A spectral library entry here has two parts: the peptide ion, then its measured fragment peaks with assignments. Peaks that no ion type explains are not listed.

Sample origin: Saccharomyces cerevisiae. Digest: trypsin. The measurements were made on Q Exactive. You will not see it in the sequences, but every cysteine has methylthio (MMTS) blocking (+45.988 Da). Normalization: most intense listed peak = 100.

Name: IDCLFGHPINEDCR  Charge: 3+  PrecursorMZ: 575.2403
120.0805 46 imm. F
175.1187 7 y1
201.1226 31 a2
229.1170 33 b2
324.1138 54 y2
342.1546 5 int FGH
378.1133 16 b3
682.2255 6 y5
892.3630 100 y7
1086.4514 7 y9
Chance of being right: 99%